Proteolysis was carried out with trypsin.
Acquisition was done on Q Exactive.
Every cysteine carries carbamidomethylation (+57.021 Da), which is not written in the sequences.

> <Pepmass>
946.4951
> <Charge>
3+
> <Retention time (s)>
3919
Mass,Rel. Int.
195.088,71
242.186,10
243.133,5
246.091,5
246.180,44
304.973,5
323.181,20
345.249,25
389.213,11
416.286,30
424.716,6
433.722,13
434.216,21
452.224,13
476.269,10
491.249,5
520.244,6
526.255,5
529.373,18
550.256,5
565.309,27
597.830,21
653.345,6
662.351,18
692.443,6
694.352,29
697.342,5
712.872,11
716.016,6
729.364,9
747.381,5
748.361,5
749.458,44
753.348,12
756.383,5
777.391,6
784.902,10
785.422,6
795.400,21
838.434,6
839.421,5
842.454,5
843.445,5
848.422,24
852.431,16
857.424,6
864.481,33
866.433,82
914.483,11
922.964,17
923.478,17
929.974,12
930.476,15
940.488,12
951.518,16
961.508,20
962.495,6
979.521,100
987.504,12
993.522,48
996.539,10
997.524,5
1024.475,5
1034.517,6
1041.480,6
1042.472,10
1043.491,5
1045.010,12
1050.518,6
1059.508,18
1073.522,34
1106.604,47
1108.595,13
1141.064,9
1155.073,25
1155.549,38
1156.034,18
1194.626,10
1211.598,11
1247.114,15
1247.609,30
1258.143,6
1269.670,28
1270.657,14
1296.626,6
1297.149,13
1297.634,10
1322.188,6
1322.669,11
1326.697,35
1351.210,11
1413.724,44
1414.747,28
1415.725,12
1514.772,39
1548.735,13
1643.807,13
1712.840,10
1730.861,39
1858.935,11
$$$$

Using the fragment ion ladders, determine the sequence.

The precursor ion (m/z 946.4951, charge 3+) has a neutral mass of 2836.463 Da.

y series, read from the C-terminus, starting from water plus a proton (19.018):
y2 246.180: +227.162 = maybe K + V; order not shown
y3 345.249: +99.069 = V
y4 416.286: +71.037 = A
y5 529.373: +113.087 = L/I
y6 692.443: +163.070 = Y
y7 749.458: +57.015 = G
y8 864.481: +115.023 = D
y9 993.522: +129.041 = E
y10 1106.604: +113.082 = L/I
y11 1269.670: +163.066 = Y
y12 1326.697: +57.027 = G
y13 1413.724: +87.027 = S
y14 1514.772: +101.048 = T
y15 1643.807: +129.035 = E
y17 1858.935: +215.128 = maybe K + S; order not shown
Remaining mass between the last y ion and MH+: 978.54 = a gap, not read here

Take a proton (1.007) as the start and read the b series from the N-terminus:
b2 195.088: +194.081 = maybe G + H; order not shown
b3 323.181: +128.093 = K
b4 452.224: +129.043 = E
b5 565.309: +113.085 = L/I
b6 694.352: +129.043 = E
b7 795.400: +101.048 = T
b8 866.433: +71.033 = A
b9 979.521: +113.088 = L/I

That gives [gap 194.081]KELETAL[gap 215.128]ETSGYLEDGYLAV[gap 227.162]; these steps do not settle the rest. Mass does not tell L from I, so L stands for either.

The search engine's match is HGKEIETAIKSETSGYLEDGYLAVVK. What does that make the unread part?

The gap of 194.081 is HG, calculated 194.080.
The gap of 215.128 is KS, calculated 215.127.
The gap of 227.162 is VK, calculated 227.163.
Calculated mass 2836.449 Da; observed 2836.463 Da.

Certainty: 0.99
Assignments:
- 195.088: b2
- 242.186: IK internal
- 243.133: EI internal
- 246.180: y2
- 323.181: b3
- 345.249: y3
- 416.286: y4
- 424.716: b8-H2O++
- 433.722: b8++
- 434.216: b4-H2O
- 452.224: b4
- 529.373: y5
- 565.309: b5
- 597.830: b11++
- 653.345: b12-H2O++
- 662.351: b12++
- 692.443: y6
- 694.352: b6
- 712.872: b13++
- 747.381: b14-H2O++
- 749.458: y7
- 756.383: b14++
- 777.391: b7-H2O
- 784.902: b15++
- 795.400: b7
- 848.422: b8-H2O
- 857.424: b16-H2O++
- 864.481: y8
- 866.433: b8
- 922.964: b17++
- 929.974: y17++
- 930.476: y17++ 13C
- 940.488: precursor-H2O+++
- 961.508: b9-H2O
- 962.495: b9-NH3
- 979.521: b9
- 987.504: b18++
- 993.522: y9
- 1045.010: b19++
- 1073.522: b20++
- 1106.604: y10
- 1194.626: b11
- 1211.598: b22++
- 1247.114: b23++
- 1247.609: b23++ 13C
- 1258.143: y23++
- 1269.670: y11
- 1296.626: b24++
- 1322.188: y24++
- 1326.697: y12
- 1413.724: y13
- 1514.772: y14
- 1643.807: y15
- 1712.840: y16-H2O
- 1730.861: y16
- 1858.935: y17